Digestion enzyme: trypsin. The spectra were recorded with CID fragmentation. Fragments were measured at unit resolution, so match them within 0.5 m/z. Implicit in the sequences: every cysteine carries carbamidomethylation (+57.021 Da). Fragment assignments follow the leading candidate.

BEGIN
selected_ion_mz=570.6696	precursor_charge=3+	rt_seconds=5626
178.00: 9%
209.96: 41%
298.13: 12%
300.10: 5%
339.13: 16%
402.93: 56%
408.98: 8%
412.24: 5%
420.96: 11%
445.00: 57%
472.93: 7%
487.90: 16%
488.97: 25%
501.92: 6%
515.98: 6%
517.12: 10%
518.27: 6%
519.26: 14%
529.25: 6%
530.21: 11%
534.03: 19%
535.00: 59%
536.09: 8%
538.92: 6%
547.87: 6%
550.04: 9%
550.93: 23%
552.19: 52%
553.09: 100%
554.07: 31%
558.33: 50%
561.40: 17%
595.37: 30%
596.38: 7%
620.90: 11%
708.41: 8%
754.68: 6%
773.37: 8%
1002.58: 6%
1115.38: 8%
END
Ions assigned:
595.37: y5
298.13: y5++
708.41: y6 +L
519.26: y9++ +VTQ
620.90: y11++ +GF
773.37: b7
1002.58: b9 +TQ
501.92: b9++
1115.38: b10 +L
558.33: b10++
339.13: b3-H2O
596.38: y5 isotope
Top candidate: ENILGFVTQLPPLLR
Estimated probability: 90%
Modified residues: none
Theoretical neutral mass: 1708.9876 Da
Mass error: -0.4 ppm
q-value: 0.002